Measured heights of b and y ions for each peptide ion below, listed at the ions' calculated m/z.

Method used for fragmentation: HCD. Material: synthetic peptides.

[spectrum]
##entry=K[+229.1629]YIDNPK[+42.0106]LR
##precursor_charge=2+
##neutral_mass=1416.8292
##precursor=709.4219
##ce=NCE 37
m/e	INTENSITY	ion
175.119	42	y_1
288.203	5	y_2
521.328	15	b_2
555.361	19	y_4
565.824	2	b_7 2+
634.413	11	b_3
669.404	100	y_5
749.440	60	b_4
784.431	6	y_6
863.482	31	b_5
897.515	6	y_7
960.535	7	b_6
1060.579	4	y_8
1130.641	4	b_7

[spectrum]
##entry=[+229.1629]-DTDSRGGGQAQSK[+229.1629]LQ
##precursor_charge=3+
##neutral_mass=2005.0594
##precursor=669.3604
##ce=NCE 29
m/e	INTENSITY	ion
147.076	4	y_1
260.160	3	y_2
345.197	9	b_1
402.706	9	b_5 2+
416.758	1	y_5 2+
431.217	2	b_6 2+
446.245	1	b_2
452.277	1	y_6 2+
459.728	1	b_7 2+
488.238	2	b_8 2+
552.268	4	b_9 2+
561.272	79	b_3
587.786	3	b_10 2+
617.418	3	y_3
648.304	1	b_4
651.815	3	b_11 2+
695.331	1	b_12 2+
704.450	6	y_4
723.405	100	y_12 2+
831.442	5	y_14 2+
832.509	2	y_5
903.546	2	y_6
1202.669	1	y_10

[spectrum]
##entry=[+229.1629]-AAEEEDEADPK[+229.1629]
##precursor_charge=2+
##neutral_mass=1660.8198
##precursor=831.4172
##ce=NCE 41
m/e	INTENSITY	ion
301.207	19	b_1
372.244	14	b_2
376.276	13	y_1
473.328	100	y_2
501.287	14	b_3
630.330	11	b_4
759.372	6	b_5
874.399	20	b_6
1003.442	9	b_7
1074.479	4	b_8
1189.506	19	b_9

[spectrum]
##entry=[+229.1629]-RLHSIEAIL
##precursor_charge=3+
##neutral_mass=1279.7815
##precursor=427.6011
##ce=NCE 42
m/e	INTENSITY	ion
132.102	39	y_1
245.186	2	y_2
318.711	14	b_3 2+
362.227	52	b_4 2+
386.271	8	b_1
418.769	31	b_5 2+
483.290	100	b_6 2+
499.355	3	b_2
518.809	10	b_7 2+
636.414	3	b_3
723.446	6	b_4
836.530	2	b_5
965.573	10	b_6

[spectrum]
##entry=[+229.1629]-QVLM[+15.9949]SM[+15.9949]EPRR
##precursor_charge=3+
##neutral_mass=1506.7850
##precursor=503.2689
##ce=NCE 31
m/e	INTENSITY	ion
175.119	37	y_1
214.640	100	y_3 2+
279.161	5	y_4 2+
352.679	5	y_5 2+
358.229	14	b_1
396.195	5	y_6 2+
428.273	15	y_3
457.297	42	b_2
526.255	1	y_8 2+
557.315	4	y_4
570.381	36	b_3
575.789	5	y_9 2+
667.344	13	b_9 2+
717.417	7	b_4
791.383	2	y_6
1080.527	10	b_7

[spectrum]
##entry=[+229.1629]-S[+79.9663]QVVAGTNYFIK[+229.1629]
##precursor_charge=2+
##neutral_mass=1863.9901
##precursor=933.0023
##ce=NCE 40
m/e	INTENSITY	ion
376.276	100	y_1
397.169	20	b_1
489.360	38	y_2
525.227	2	b_2
624.296	16	b_3
636.428	28	y_3
723.364	9	b_4
794.401	5	b_5
799.492	12	y_4
851.423	2	b_6
913.534	9	y_5
1014.582	5	y_6
1066.513	2	b_8
1071.604	16	y_7
1142.641	16	y_8
1241.709	7	y_9

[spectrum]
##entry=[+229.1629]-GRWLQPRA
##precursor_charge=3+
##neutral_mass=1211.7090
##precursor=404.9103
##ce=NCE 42
m/e	INTENSITY	ion
172.108	9	y_3 2+
222.150	59	b_2 2+
246.156	12	y_2
287.192	27	b_1
292.679	24	y_5 2+
315.190	16	b_3 2+
343.209	83	y_3
371.732	18	b_4 2+
435.761	21	b_5 2+
443.293	16	b_2
471.267	37	y_4
484.287	13	b_6 2+
584.352	100	y_5
742.456	9	b_4
770.431	26	y_6

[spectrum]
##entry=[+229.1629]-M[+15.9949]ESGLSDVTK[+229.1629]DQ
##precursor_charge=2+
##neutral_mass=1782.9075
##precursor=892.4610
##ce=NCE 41
m/e	INTENSITY	ion
377.206	20	b_1
506.248	8	b_2
511.272	2	y_7 2+
593.280	7	b_3
619.361	69	y_3
650.302	4	b_4
720.409	71	y_4
763.386	6	b_5
819.477	100	y_5
850.418	3	b_6
934.504	33	y_6
965.445	14	b_7
1021.536	42	y_7
1134.620	10	y_8
1191.642	30	y_9
1278.674	30	y_10
1407.716	24	y_11

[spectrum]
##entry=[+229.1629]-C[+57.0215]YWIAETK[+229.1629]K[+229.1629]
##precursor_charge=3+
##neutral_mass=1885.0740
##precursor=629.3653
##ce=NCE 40
m/e	INTENSITY	ion
367.270	6	y_2 2+
376.276	96	y_1
390.201	100	b_1
417.794	27	y_3 2+
482.316	18	y_4 2+
517.834	37	y_5 2+
553.264	82	b_2
574.376	29	y_6 2+
667.416	27	y_7 2+
733.534	10	y_2
739.344	83	b_3
748.948	25	y_8 2+
755.910	11	b_8 2+
852.428	52	b_4
923.465	28	b_5
963.624	17	y_4
1034.661	64	y_5
1052.507	29	b_6
1147.745	26	y_6
1153.555	10	b_7
1333.824	9	y_7

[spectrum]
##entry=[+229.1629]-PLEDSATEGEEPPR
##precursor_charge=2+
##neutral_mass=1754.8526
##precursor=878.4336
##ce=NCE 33
m/e	INTENSITY	ion
175.119	17	y_1
272.172	4	y_2
369.224	100	y_3
440.307	11	b_2
498.267	19	y_4
569.350	16	b_3
627.310	1	y_5
684.377	41	b_4
771.409	6	b_5
813.374	3	y_7
842.446	9	b_6
914.421	3	y_8
943.493	7	b_7
985.458	4	y_9
1072.491	39	y_10
1129.557	4	b_9
1187.517	7	y_11
1258.600	15	b_10
1316.560	5	y_12
1387.643	23	b_11
1429.644	2	y_13
1581.748	3	b_13

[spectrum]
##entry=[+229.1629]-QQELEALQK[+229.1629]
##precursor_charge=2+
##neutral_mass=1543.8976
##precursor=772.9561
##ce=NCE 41
m/e	INTENSITY	ion
358.229	88	b_1
376.276	79	y_1
486.287	46	b_2
504.334	58	y_2
615.330	100	b_3
617.418	39	y_3
688.456	50	y_4
728.414	49	b_4
817.498	28	y_5
857.457	98	b_5
928.494	78	b_6
930.582	24	y_6
1041.578	36	b_7
1059.625	15	y_7
1169.636	16	b_8
1187.683	20	y_8

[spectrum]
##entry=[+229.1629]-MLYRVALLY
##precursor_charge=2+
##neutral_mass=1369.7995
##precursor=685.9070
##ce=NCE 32
m/e	INTENSITY	ion
182.081	11	y_1
295.165	15	y_2
361.211	12	b_1
397.233	12	b_4 2+
446.767	3	b_5 2+
474.295	11	b_2
595.370	100	b_8 2+
637.358	5	b_3
734.456	3	y_6
897.519	10	y_7
963.565	6	b_6
1010.603	18	y_8
1076.649	14	b_7
1189.733	5	b_8